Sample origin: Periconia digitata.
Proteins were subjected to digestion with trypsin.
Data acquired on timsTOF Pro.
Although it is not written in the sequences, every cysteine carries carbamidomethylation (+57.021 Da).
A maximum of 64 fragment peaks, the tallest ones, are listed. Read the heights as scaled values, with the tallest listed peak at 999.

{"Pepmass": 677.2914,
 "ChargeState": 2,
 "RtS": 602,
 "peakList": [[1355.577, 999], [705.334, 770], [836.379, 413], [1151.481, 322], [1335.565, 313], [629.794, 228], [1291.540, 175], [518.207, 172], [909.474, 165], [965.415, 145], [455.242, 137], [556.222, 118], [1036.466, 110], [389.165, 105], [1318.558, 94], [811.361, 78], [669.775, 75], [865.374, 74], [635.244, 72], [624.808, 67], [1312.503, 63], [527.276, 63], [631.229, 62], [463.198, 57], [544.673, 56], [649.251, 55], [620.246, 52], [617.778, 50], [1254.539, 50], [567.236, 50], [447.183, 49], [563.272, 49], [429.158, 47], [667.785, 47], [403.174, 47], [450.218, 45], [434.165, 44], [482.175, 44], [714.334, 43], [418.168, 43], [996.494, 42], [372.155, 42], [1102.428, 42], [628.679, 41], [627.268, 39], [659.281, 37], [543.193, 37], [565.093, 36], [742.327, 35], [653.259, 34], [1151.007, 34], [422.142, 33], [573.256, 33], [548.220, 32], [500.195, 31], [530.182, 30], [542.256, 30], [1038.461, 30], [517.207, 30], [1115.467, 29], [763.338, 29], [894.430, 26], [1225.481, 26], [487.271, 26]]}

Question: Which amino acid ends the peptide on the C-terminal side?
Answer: Lysine, i.e. K.

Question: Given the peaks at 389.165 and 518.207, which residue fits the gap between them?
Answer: The observed gap, 129.042, agrees with the residue mass of glutamate (E), 129.043.

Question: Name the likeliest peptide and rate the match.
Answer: TTDAEMPASESSK
Conf.: 0.99

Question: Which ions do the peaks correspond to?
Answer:
- y7, 705.334
- y8, 836.379
- y11, 1151.481
- b5, 518.207
- y9, 965.415
- y10, 1036.466
- b4, 389.165
- b6-H2O, 631.229
- b6, 649.251
- y11-H2O++, 567.236
- y4, 450.218
- b11-H2O, 1102.428
- b5-H2O, 500.195

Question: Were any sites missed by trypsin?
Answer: None were missed.

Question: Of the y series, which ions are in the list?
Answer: y4, y7, y8, y9, y10 and y11.